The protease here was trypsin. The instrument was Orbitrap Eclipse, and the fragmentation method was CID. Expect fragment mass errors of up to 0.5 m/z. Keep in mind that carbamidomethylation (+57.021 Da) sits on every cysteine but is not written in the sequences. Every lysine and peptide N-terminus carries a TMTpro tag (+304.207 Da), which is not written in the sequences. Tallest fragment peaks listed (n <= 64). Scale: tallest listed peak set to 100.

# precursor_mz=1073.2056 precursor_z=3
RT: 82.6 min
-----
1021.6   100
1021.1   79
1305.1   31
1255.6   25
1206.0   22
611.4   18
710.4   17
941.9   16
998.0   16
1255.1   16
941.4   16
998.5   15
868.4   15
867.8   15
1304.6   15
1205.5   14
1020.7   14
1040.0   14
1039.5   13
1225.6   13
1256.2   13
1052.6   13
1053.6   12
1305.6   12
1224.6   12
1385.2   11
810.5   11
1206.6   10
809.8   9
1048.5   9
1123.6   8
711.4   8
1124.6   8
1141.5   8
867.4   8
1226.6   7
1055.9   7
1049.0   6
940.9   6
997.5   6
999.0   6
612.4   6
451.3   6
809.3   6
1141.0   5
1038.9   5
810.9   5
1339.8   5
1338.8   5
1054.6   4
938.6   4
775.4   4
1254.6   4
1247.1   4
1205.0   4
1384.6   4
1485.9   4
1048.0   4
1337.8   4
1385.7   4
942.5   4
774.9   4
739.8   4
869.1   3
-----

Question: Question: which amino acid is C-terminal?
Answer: K, lysine.

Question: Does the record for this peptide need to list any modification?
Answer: No, none.

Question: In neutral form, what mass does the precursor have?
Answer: The m/z less the proton mass (1.00728), all multiplied by 3, is 3216.595 Da.

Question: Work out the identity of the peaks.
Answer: y1 +K = 451.3 | y2 +C = 611.4 | y3 +V = 710.4 | y4 +V = 809.3 | y5 +E = 938.6 | y6 +N = 1052.6 | y7 +A = 1123.6 | y8 +T = 1224.6 | y9 +L = 1337.8 | b13++ = 867.8 | b14++ +F = 941.4 | b15++ +L = 997.5 | b16++ +T = 1048.0 | b19++ +ANE = 1205.5 | b20++ +V = 1255.1 | b21++ +V = 1304.6 | y2 isotope = 612.4 | y3 isotope = 711.4

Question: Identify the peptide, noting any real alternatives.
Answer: VETHSEITCDAADFLTANEVVCK
Estimated probability: 0.99